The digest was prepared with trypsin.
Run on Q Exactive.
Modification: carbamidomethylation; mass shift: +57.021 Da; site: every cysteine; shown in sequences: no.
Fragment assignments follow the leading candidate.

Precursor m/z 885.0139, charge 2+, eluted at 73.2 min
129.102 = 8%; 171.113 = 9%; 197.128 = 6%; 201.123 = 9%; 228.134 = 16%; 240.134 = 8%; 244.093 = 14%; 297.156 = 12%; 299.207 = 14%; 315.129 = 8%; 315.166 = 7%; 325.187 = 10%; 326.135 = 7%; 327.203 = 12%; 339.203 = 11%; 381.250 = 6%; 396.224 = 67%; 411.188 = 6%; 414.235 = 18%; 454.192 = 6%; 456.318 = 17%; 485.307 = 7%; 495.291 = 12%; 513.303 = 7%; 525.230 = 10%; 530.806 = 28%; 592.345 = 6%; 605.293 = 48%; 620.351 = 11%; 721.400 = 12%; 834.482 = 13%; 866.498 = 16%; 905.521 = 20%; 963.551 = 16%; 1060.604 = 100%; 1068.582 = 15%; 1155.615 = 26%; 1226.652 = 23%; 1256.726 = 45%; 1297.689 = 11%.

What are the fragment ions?
1060.60 y10
396.22 b5-H2O
605.29 int PPPPTD
1256.73 y12
530.81 y10²⁺
414.24 b5
456.32 y4
866.50 y8
963.55 y9
228.13 b3
299.21 a4
495.29 b6-H2O
327.20 b4
620.35 y12-NH3²⁺
171.11 b2
129.10 y1-H2O
513.30 b6
485.31 a6
197.13 int VP
592.35 b7-H2O
411.19 int PPTD

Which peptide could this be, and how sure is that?
AVGVSVPVPPPPTDPIVK
Assignment confidence: 99%
Probably co-isolated: EVDQAASYALTGAVFAR, charge 2, m/z 884.95; its peaks: y7 721.40, y8 834.48, y9 905.52, y10 1068.58, y11 1155.62, y12 1226.65, y13 1297.69